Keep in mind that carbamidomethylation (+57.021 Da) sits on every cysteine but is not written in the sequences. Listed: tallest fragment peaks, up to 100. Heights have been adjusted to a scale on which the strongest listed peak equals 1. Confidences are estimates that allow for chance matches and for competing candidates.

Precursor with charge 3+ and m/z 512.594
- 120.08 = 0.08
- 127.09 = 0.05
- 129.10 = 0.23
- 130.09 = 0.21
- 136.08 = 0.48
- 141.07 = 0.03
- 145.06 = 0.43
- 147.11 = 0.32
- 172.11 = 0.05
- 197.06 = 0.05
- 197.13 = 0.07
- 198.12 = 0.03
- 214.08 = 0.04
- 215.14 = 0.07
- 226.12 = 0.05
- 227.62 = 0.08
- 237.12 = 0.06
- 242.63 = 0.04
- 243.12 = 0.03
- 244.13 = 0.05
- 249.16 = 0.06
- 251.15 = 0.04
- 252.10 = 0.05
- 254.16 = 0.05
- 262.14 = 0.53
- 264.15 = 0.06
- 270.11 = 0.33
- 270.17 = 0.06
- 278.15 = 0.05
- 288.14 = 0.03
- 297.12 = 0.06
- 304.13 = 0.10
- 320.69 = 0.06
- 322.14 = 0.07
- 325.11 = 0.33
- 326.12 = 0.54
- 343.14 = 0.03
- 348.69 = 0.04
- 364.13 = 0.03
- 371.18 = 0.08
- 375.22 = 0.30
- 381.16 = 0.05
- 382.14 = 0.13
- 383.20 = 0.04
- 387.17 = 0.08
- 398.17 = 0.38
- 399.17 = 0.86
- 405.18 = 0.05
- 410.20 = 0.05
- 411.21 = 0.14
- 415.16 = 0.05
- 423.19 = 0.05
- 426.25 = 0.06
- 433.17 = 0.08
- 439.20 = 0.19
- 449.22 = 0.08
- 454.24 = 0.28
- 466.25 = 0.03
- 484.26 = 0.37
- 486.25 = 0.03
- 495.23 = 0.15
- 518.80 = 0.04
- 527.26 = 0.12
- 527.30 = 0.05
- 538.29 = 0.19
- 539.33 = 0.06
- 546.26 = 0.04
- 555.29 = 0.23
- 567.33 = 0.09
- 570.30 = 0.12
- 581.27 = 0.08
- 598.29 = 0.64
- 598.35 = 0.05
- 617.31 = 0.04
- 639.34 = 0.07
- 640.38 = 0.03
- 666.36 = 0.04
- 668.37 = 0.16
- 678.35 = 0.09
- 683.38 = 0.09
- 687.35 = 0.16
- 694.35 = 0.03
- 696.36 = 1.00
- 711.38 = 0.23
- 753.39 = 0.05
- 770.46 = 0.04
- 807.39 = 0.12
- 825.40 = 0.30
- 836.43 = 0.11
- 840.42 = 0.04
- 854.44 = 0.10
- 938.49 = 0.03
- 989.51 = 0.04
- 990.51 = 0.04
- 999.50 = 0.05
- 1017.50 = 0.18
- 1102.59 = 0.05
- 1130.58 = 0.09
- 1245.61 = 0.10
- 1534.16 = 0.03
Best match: (+43.01)-TPREAIEGTYIDK (fairly confident)
PTMs: carbamylation on the N-terminus
Bond coverage: 10 of 12
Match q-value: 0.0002
Observed mass: 1534.760 Da
Fragment assignments: 696.36 y(6), 598.29 b(5), 262.14 y(2), 136.08 imm(Y), 145.06 b(1), 147.11 y(1), 375.22 y(3), 825.40 y(7), 454.24 internal PREA, 129.10 y(1)-H2O, 711.38 b(6), 130.09 y(1)-NH3, 538.29 y(4), 687.35 y(12)-H2O++, 527.26 b(4), 570.30 a(5), 807.39 y(7)-H2O, 304.13 internal GTY-H2O, 567.33 internal PREAI, 678.35 y(6)-H2O, 683.38 a(6), 449.22 b(8)++, 581.27 b(5)-NH3, 322.14 internal GTY, 639.34 y(5), 244.13 y(2)-H2O, 254.16 internal PR, 348.69 y(6)++, 383.20 internal PRE, 840.42 b(7), 938.49 y(8), 694.35 b(6)-NH3

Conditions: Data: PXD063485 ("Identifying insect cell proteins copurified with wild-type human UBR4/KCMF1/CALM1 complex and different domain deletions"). Taxonomy: Trichoplusia ni. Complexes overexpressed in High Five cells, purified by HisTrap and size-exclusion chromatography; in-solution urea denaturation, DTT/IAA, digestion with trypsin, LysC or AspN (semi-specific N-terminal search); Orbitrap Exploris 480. Cleaved with trypsin. Acquisition: HCD on Orbitrap Exploris 480.